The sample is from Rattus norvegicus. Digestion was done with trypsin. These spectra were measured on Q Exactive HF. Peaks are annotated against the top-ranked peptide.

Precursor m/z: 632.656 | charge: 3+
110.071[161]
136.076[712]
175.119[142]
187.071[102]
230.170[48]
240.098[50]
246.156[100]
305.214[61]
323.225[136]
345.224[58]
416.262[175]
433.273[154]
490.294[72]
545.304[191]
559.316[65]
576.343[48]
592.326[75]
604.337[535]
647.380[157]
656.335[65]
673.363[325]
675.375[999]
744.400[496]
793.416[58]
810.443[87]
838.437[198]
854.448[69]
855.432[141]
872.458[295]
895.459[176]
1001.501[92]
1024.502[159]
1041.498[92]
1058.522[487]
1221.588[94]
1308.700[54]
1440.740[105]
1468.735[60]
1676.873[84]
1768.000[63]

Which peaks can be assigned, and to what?
175.119 y1 +R; 246.156 y2 +A; 345.224 y3 +V; 416.262 y4 +A; 545.304 y5 +E; 673.363 y6 +Q; 744.400 y7 +A; 872.458 y8 +Q; 1001.501 y9 +E; 1058.522 y10 +G; 1221.588 y11 +Y; 433.273 b1 +(tmtpro)-Q; 490.294 b2 +G; 604.337 b3 +N; 675.375 b4 +A; 838.437 b5 +Y; 895.459 b6 +G; 1024.502 b7 +E; 656.335 y6-NH3; 854.448 y8-H2O; 855.432 y8-NH3; 1041.498 y10-NH3; 576.343 a3; 647.380 a4; 810.443 a5; 187.071 internal GE; 136.076 imm Y; 305.214 tag ion

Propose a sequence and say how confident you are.
(tmtpro)-QGNAYGEQAQEAVAR (confidence 99%)

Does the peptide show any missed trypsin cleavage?
None present.

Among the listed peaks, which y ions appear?
y1, y2, y3, y4, y5, y6, y7, y8, y9, y10 and y11.

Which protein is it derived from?
Spectrin, beta, non-erythrocytic 4 (Sptbn4, A0A0G2K677), residues 1312 to 1326; number of other genes with the same peptide: 1.

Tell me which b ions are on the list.
b1, b2, b3, b4, b5, b6 and b7.